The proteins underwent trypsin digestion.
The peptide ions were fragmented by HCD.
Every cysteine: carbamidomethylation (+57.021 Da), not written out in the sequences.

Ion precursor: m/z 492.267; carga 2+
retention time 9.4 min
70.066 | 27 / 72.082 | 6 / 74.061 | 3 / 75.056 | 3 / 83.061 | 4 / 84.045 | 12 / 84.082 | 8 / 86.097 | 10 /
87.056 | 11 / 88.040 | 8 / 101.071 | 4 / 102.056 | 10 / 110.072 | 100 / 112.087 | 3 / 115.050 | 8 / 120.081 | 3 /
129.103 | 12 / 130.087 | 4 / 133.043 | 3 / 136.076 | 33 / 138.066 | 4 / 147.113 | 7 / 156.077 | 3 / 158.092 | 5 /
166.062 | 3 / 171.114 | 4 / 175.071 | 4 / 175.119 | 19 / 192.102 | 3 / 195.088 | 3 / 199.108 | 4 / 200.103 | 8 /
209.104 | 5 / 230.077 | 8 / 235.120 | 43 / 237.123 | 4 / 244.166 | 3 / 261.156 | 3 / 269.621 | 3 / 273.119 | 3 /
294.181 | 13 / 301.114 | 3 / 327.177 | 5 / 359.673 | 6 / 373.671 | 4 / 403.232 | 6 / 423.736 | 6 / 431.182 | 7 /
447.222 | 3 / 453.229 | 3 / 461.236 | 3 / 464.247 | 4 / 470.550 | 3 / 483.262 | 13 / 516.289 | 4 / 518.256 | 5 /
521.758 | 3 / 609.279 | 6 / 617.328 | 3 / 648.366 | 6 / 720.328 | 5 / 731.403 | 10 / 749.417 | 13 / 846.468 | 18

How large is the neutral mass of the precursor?
With 1.00728 as the proton mass, (m/z − 1.00728) × 2 = 982.519 Da.

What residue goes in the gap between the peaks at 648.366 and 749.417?
The spacing comes out at 101.051. That corresponds to threonine (T), residue mass 101.048.

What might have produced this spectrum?
#1 HPTLATSTR, very high, 99%

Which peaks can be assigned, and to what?
imm. H 110.072
b(2) 235.120
imm. P 70.066
y(1) 175.119
y(8) 846.468
y(7) 749.417
prec-H2O^2+ 483.262
imm. L/I 86.097
y(7)-H2O 731.403
y(6) 648.366
y(8)^2+ 423.736
y(1)-NH3 158.092
y(5)-NH3 518.256
PT internal 199.108
PT-CO internal 171.114
y(4) 464.247
imm. R-NH3 112.087
imm. T 74.061
y(4)-NH3 447.222

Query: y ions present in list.
y1, y4, y6, y7 and y8.

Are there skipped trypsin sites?
No, none.

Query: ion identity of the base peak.
Identity of m/z 110.072: imm. H - the immonium ion of histidine.